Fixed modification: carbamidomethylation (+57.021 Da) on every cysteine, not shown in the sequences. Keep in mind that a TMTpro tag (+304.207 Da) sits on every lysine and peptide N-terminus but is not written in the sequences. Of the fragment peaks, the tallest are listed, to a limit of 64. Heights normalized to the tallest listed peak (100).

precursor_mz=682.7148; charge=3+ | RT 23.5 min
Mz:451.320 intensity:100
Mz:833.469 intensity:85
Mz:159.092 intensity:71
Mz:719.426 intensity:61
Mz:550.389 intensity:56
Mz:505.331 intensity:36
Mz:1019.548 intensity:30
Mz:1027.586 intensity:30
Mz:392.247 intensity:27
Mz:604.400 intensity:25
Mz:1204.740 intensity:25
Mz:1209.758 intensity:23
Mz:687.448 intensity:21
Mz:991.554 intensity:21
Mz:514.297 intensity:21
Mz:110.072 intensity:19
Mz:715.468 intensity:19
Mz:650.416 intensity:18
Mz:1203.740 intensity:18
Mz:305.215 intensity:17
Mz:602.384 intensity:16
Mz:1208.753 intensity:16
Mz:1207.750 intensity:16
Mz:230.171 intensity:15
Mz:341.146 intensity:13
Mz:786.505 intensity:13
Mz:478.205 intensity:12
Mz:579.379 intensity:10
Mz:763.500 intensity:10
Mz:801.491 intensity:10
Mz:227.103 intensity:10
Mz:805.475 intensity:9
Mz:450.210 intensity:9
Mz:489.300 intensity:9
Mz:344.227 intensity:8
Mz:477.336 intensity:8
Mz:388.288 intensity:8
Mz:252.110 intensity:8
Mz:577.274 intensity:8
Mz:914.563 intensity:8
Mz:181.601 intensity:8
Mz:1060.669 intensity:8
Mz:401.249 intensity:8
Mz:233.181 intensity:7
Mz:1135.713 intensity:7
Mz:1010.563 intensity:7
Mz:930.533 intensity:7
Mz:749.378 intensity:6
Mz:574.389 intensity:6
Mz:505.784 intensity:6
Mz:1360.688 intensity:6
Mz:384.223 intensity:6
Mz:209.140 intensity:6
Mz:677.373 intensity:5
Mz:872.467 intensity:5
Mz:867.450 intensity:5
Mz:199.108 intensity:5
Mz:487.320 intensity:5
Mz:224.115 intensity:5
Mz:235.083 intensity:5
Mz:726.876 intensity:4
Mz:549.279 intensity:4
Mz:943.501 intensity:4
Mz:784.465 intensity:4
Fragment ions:
ion	m/z
y1 +K	451.320
y2 +V	550.389
y3 +H	687.448
y3++	344.227
y4 +N	801.491
y4++	401.249
y5 +E	930.533
y6 +P	1027.586
y6++	514.297
b1 +S	392.247
b2 +I	505.331
b3 +V	604.400
b4 +D	719.426
b5 +N	833.469
b6 +W	1019.548
y4-NH3	784.465
y6-NH3	1010.563
y6-NH3++	505.784
b2-H2O	487.320
a2	477.336
a5	805.475
a6	991.554
internal PE-CO	199.108
internal NH-CO	224.115
internal PE	227.103
internal NH	252.110
internal PEN	341.146
internal PENH	478.205
internal PENHV	577.274
imm(H)	110.072
imm(W)	159.092
intact tag	305.215
Top hit: SIVDNWPENHVK
Match probability: 0.99
Other possibilities: -
PTMs: only the fixed ones; Calculated mass: 2045.1191 Da; Backbone bonds with an ion: 11 of 11; Organism: Mus musculus; Order not shown by the fragments: none

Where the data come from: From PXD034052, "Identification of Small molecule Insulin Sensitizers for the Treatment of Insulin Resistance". The sample derives from Mus musculus. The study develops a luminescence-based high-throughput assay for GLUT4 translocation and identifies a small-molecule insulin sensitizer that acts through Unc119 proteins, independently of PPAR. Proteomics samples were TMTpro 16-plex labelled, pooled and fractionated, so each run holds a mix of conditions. Reduction, alkylation, SP3 cleanup, trypsin/Lys-C digestion, TMTpro-16plex labelling, pooling, basic pH reverse-phase fractionation (24 fractions, 12 analysed), stage-tip desalting, LC-MS/MS on Orbitrap Eclipse. Proteolysis: trypsin. Acquired on Orbitrap Eclipse with HCD.